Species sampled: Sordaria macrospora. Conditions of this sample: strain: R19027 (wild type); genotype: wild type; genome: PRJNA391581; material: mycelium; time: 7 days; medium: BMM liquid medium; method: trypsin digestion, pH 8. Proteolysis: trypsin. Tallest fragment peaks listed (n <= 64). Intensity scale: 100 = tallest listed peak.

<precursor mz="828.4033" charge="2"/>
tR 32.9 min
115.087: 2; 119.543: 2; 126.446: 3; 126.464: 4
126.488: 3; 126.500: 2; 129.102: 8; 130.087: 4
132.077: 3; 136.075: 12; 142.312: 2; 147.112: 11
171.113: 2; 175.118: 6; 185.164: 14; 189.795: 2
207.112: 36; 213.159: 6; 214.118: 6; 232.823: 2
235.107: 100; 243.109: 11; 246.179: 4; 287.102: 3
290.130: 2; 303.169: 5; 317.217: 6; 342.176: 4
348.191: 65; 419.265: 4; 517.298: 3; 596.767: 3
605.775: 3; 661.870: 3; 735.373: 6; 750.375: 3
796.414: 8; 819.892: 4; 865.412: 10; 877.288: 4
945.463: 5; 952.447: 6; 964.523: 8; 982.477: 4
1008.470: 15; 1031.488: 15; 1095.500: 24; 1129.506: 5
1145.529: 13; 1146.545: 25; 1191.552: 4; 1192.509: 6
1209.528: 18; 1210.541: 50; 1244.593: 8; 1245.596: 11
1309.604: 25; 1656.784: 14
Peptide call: AYIVNSGSEAM[Oxidation]EAAVK
Estimated confidence: 0.99
Lower-ranked matches: none found
PTMs: oxidation on M11
Theoretical neutral mass: 1654.7872 Da
Precursor error: +2.9 ppm
Intensity explained: 56%
Organism: Sordaria macrospora
Observed mass: 1654.792 Da
Ion assignments:
- 129.102: y1-18
- 130.087: y1-17
- 136.075: imm(Y)
- 147.112: y1
- 171.113: AV internal
- 185.164: IV-28 internal
- 207.112: a2
- 213.159: IV internal
- 214.118: VN internal
- 235.107: b2
- 246.179: y2
- 317.217: y3
- 348.191: b3
- 517.298: y5
- 596.767: y12-17(2+)
- 735.373: y7
- 819.892: precursor-17(2+)
- 1008.470: y10
- 1095.500: y11
- 1191.552: y12-18
- 1192.509: y12-17
- 1209.528: y12